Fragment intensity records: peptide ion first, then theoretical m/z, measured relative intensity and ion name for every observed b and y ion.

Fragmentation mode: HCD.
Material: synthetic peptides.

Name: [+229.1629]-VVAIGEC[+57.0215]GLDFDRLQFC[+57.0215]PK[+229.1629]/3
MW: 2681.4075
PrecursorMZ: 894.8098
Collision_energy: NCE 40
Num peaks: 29
329.239 100 b(1)
376.276 30 y(1)
428.307 72 b(2)
473.328 70 y(2)
499.344 84 b(3)
589.339 26 y(7) 2+
612.428 32 b(4)
633.359 20 y(3)
669.450 15 b(5)
720.387 31 y(9) 2+
777.900 2 y(10) 2+
780.428 19 y(4)
798.492 18 b(6)
908.486 9 y(5)
942.969 5 y(13) 2+
952.001 1 b(15) 2+
958.523 7 b(7)
1007.490 2 y(14) 2+
1015.544 10 b(8)
1021.570 18 y(6)
1036.001 11 y(15) 2+
1092.543 6 y(16) 2+
1105.550 2 b(17) 2+
1128.061 7 y(17) 2+
1243.655 11 b(10)
1439.767 7 y(9)
1505.751 2 b(12)
1554.794 2 y(10)
1884.930 1 y(13)

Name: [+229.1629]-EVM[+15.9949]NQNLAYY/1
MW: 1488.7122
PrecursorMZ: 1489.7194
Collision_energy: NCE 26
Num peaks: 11
359.213 11 b(1)
458.281 18 b(2)
605.317 15 b(3)
719.360 13 b(4)
847.418 28 b(5)
961.461 42 b(6)
1032.446 2 y(8)
1074.545 79 b(7)
1131.514 2 y(9)
1145.582 100 b(8)
1308.646 74 b(9)

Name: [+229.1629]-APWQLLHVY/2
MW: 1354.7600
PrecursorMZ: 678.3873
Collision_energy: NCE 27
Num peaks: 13
281.150 3 y(2)
301.207 5 b(1)
418.208 16 y(3)
531.293 3 y(4)
538.316 100 b(7) 2+
584.339 1 b(3)
587.850 74 b(8) 2+
644.377 1 y(5)
712.398 8 b(4)
825.482 18 b(5)
938.566 56 b(6)
1055.567 5 y(8)
1075.625 3 b(7)

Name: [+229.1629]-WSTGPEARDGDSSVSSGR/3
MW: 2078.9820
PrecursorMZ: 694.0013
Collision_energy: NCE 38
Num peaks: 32
175.119 22 y(1)
232.140 4 y(2)
319.172 5 y(3)
406.204 13 y(4)
416.250 19 b(1)
503.282 12 b(2)
505.273 6 y(5)
557.796 8 b(8) 2+
561.760 3 y(11) 2+
592.305 8 y(6)
597.279 100 y(12) 2+
604.329 12 b(3)
615.309 15 b(9) 2+
643.820 2 b(10) 2+
661.351 33 b(4)
679.337 80 y(7)
701.333 58 b(11) 2+
710.327 5 y(14) 2+
738.837 9 y(15) 2+
744.849 6 b(12) 2+
788.365 17 b(13) 2+
789.361 10 y(16) 2+
794.364 4 y(8)
832.877 26 y(17) 2+
837.900 7 b(14) 2+
851.385 21 y(9)
881.416 7 b(15) 2+
887.446 32 b(6)
924.932 4 b(16) 2+
953.442 11 b(17) 2+
958.483 4 b(7)
966.412 16 y(10)

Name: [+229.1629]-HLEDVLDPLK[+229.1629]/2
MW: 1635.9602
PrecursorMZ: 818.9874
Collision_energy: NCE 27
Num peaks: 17
367.229 14 b(1)
376.276 13 y(1)
480.313 9 b(2)
489.360 1 y(2)
586.413 100 y(3)
609.356 7 b(3)
701.440 6 y(4)
724.383 17 b(4)
814.524 5 y(5)
823.451 7 b(5)
913.592 8 y(6)
936.535 7 b(6)
1028.619 4 y(7)
1051.562 56 b(7)
1157.661 4 y(8)
1261.699 2 b(9)
1270.746 5 y(9)

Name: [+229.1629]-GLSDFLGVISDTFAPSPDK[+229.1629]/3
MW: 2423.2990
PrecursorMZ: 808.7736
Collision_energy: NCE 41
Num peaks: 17
287.192 4 b(1)
294.681 19 y(3) 2+
376.276 63 y(1)
400.276 5 b(2)
487.308 5 b(3)
491.303 14 y(2)
588.355 60 y(3)
602.335 46 b(4)
675.387 17 y(4)
749.403 42 b(5)
772.440 67 y(5)
843.477 14 y(6)
862.487 17 b(6)
919.509 100 b(7)
1018.577 50 b(8)
1131.661 10 b(9)
1333.720 5 b(11)

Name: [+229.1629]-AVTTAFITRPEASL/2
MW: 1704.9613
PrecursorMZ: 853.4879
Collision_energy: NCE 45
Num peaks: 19
132.102 3 y(1)
219.134 7 y(2)
301.207 100 b(1)
400.276 38 b(2)
419.214 2 y(4)
501.323 19 b(3)
516.266 11 y(5)
602.371 29 b(4)
672.367 4 y(6)
673.408 42 b(5)
773.415 4 y(7)
820.477 20 b(6)
886.499 2 y(8)
933.561 2 b(7)
1033.568 2 y(9)
1034.608 1 b(8)
1104.605 2 y(10)
1205.652 1 y(11)
1306.700 2 y(12)

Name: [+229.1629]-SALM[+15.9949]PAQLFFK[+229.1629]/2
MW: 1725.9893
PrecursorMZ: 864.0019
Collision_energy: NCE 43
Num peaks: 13
317.202 53 b(1)
376.276 52 y(1)
388.239 100 b(2)
501.323 98 b(3)
523.344 46 y(2)
648.359 15 b(4)
670.413 38 y(3)
783.497 17 y(4)
816.449 2 b(6)
911.555 7 y(5)
944.507 2 b(7)
982.592 4 y(6)
1079.645 19 y(7)